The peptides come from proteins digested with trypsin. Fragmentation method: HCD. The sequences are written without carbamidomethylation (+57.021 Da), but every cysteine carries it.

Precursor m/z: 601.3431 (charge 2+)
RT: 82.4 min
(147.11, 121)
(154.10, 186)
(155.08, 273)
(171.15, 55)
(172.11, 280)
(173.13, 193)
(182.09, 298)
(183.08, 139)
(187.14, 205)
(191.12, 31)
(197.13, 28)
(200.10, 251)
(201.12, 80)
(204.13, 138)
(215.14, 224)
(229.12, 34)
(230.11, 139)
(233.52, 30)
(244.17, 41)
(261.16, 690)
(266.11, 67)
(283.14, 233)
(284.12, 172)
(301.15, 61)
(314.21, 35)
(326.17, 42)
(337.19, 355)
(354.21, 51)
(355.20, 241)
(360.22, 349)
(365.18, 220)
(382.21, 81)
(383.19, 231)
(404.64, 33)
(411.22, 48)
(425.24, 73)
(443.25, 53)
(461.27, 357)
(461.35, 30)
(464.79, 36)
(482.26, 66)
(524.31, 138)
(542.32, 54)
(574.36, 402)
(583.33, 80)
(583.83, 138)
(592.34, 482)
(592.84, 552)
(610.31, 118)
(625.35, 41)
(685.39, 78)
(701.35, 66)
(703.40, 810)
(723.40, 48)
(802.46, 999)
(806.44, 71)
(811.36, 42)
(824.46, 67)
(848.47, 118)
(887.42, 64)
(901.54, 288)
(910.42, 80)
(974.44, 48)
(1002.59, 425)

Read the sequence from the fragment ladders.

For precursor m/z 601.3431 and charge 2+: neutral mass 1200.672 Da.

y series read C-terminus first; origin at water plus a proton (19.018):
y1 147.11: +128.09 = K
y2 204.13: +57.02 = G
y3 261.16: +57.03 = G
y4 360.22: +99.06 = V
y5 461.27: +101.05 = T
y6 574.36: +113.09 = L/I
y7 703.40: +129.04 = E
y8 802.46: +99.06 = V
y9 901.54: +99.08 = V
y10 1002.59: +101.05 = T
MH+ exceeds the last y ion by 199.09, corresponding to a gap that fits A + Q (order open)

Beginning at a proton (1.007), read the b ions from the N-terminus:
b2 200.10: +199.09 = a gap that fits A + Q (order open)
b3 301.15: +101.05 = T

These steps get as far as [199.09 Da]TVVELTVGGK, leaving the gaps open. Each L may be isoleucine.

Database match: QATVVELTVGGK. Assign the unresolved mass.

- QA: calculated 199.096, observed 199.09
The peptide's calculated mass is 1200.671 Da.

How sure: almost certain, 99%
Fragment ions:
147.11 y1
172.11 a2
173.13 int. TV-CO
182.09 b2-H2O
183.08 b2-NH3
187.14 int. LT-CO
197.13 int. LT-H2O
200.10 b2
201.12 int. TV
204.13 y2
215.14 int. LT
229.12 int. VE
261.16 y3
283.14 b3-H2O
284.12 b3-NH3
301.15 b3
314.21 int. LTV
360.22 y4
382.21 b4-H2O
383.19 b4-NH3
443.25 int. VELT
461.27 y5
482.26 b5-NH3
574.36 y6
592.34 prec-H2O 2+
592.84 prec-H2O 2+ iso1
685.39 y7-H2O
703.40 y7
723.40 b7-H2O
802.46 y8
824.46 b8-H2O
901.54 y9
1002.59 y10